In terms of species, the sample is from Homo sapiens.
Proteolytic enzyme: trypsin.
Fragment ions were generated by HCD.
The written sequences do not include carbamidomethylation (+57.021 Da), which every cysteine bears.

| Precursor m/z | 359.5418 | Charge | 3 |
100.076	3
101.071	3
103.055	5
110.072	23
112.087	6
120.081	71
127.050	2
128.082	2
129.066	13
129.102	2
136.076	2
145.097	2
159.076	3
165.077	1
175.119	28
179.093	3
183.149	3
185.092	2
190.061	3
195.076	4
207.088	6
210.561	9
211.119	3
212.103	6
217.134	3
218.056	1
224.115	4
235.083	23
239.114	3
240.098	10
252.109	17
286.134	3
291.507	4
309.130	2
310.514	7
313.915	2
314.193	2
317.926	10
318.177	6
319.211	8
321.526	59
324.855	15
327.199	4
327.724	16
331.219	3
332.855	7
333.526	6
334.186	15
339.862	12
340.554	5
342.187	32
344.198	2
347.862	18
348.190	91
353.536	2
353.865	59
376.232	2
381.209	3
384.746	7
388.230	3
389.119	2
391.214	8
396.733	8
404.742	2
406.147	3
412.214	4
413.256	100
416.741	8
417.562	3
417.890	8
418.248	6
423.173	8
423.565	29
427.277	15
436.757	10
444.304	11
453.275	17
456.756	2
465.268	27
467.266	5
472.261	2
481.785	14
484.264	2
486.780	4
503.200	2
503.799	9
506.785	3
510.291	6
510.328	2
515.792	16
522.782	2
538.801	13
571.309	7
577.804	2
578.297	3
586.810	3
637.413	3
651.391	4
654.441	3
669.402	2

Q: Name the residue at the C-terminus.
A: Arginine, symbol R.

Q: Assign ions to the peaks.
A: imm(H) = 110.072; imm(R-NH3) = 112.087; y1+ = 175.119; a2+ = 224.115; b2-NH3+ = 235.083; b2+ = 252.109; b3+ = 309.130; y2-NH3+ = 314.193; y5-NH3++ = 319.211; y8+++ = 321.526; y5++ = 327.724; y2+ = 331.219; p-H2O+++ = 353.536; p-NH3+++ = 353.865; y6-NH3++ = 376.232; y6++ = 384.746; y7-NH3++ = 404.742; b4-NH3+ = 406.147; y7++ = 413.256; b4+ = 423.173; y3-NH3+ = 427.277; y3+ = 444.304; y8++ = 481.785; b5-NH3+ = 503.200; y5-NH3+ = 637.413; y5+ = 654.441

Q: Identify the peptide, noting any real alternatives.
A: NHGNPIIRR 99%